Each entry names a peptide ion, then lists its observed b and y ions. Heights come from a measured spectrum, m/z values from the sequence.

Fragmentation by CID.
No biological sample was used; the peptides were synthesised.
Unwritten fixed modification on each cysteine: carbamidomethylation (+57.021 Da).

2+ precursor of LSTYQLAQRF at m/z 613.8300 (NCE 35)
[
201.12;40 [b_2],
302.17;40 [b_3],
317.69;10 [y_5^2+],
322.19;290 [y_2],
381.72;40 [y_6^2+],
450.25;360 [y_3],
463.25;60 [y_7^2+],
465.23;100 [b_4],
513.77;430 [y_8^2+],
521.28;669 [y_4],
531.29;999 [b_9^2+],
557.29;350 [y_9^2+],
593.29;200 [b_5],
634.37;450 [y_5],
706.38;170 [b_6],
762.43;420 [y_6],
777.41;150 [b_7],
905.47;160 [b_8],
925.49;160 [y_7],
1026.54;150 [y_8],
1061.57;30 [b_9],
1113.57;30 [y_9]
]

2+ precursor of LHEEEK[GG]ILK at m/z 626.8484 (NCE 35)
[
251.15;430 [b_2],
260.20;40 [y_2],
372.73;10 [y_5^2+],
373.28;30 [y_3],
380.19;140 [b_3],
497.25;30 [b_7^2+],
509.24;50 [b_4],
553.80;80 [b_8^2+],
570.31;999 [y_8^2+],
615.42;70 [y_4],
638.28;50 [b_5],
744.46;100 [y_5],
873.50;240 [y_6],
880.42;40 [b_6],
993.50;140 [b_7],
1002.55;959 [y_7],
1106.58;160 [b_8]
]

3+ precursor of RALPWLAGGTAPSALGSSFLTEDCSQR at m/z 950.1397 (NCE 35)
[
303.18;40 [y_2],
341.23;50 [b_3],
369.23;40 [b_6^2+],
390.21;110 [y_3],
404.75;10 [b_7^2+],
433.26;30 [b_8^2+],
438.28;20 [b_4],
461.77;20 [b_9^2+],
512.29;40 [b_10^2+],
547.81;50 [b_11^2+],
550.24;210 [y_4],
578.26;10 [y_9^2+],
596.34;20 [b_12^2+],
621.77;20 [y_10^2+],
624.36;90 [b_5],
639.85;20 [b_13^2+],
665.27;829 [y_5],
675.37;120 [b_14^2+],
693.80;60 [y_12^2+],
731.91;380 [b_15^2+],
737.45;100 [b_6],
750.34;40 [y_13^2+],
760.42;190 [b_16^2+],
785.86;40 [y_14^2+],
794.31;559 [y_6],
803.94;310 [b_17^2+],
808.48;200 [b_7],
829.38;140 [y_15^2+],
847.45;190 [b_18^2+],
865.50;130 [b_8],
877.90;310 [y_16^2+],
895.36;999 [y_7],
913.42;320 [y_17^2+],
920.99;559 [b_19^2+],
922.53;200 [b_9],
963.95;90 [y_18^2+],
977.53;989 [b_20^2+],
992.46;60 [y_19^2+],
1008.44;579 [y_8],
1020.97;130 [y_20^2+],
1023.57;150 [b_10],
1028.05;729 [b_21^2+],
1056.49;80 [y_21^2+],
1092.58;689 [b_22^2+],
1094.61;480 [b_11],
1113.03;60 [y_22^2+],
1150.09;340 [b_23^2+],
1155.51;310 [y_9],
1191.66;30 [b_12],
1206.07;50 [y_23^2+],
1230.10;120 [b_24^2+],
1242.54;210 [y_10],
1254.59;50 [y_24^2+],
1278.70;40 [b_13],
1311.14;90 [y_25^2+],
1329.57;150 [y_11],
1337.65;210 [b_26^2+],
1346.66;20 [y_26^2+],
1349.73;60 [b_14],
1386.60;270 [y_12],
1462.82;90 [b_15],
1499.68;70 [y_13],
1519.84;70 [b_16],
1606.87;20 [b_17],
1657.75;30 [y_15],
1693.90;20 [b_18],
1754.80;70 [y_16]
]

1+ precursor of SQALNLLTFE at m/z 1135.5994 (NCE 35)
[
514.26;60 [b_5],
622.34;70 [y_5],
627.35;200 [b_6],
736.39;80 [y_6],
740.43;340 [b_7],
841.48;290 [b_8],
849.47;60 [y_7],
920.51;80 [y_8],
988.55;999 [b_9],
1048.57;10 [y_9]
]